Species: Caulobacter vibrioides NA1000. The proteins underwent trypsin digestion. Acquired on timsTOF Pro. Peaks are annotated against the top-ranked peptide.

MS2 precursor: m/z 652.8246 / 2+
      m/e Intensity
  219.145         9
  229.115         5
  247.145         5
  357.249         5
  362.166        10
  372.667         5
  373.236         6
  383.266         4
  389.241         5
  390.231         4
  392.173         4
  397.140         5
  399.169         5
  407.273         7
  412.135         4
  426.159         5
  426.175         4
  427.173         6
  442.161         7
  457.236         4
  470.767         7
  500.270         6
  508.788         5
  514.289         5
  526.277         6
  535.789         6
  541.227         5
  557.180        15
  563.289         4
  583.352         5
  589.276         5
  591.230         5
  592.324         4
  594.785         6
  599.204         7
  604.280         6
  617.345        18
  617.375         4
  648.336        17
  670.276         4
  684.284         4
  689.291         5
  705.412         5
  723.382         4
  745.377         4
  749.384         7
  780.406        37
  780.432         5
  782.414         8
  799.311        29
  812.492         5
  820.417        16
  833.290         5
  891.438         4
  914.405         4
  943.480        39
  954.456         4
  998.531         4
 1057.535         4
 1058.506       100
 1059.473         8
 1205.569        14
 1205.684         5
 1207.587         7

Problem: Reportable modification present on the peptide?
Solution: The answer is no.

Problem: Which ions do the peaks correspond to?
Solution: 389.241 [y3], 617.345 [y5], 780.406 [y6], 943.480 [y7], 1058.506 [y8], 1205.569 [y9], 247.145 [b2], 362.166 [b3], 594.785 [y9-NH3++], 670.276 [b5-H2O], 219.145 [a2], 442.161 [internal DYY]

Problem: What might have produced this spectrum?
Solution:
1. VFDYYDIEIK: 99%

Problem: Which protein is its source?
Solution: TonB-dependent outer membrane receptor ChvT (chvT, A0A0H3CCA6), residues 851 to 860.

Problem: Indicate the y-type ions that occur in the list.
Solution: y3, y5, y6, y7, y8 and y9.

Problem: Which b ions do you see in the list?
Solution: b2 and b3.

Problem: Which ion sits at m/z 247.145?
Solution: m/z 247.145 is labelled b2, which refers to the first 2 residues (VF), charge 1+.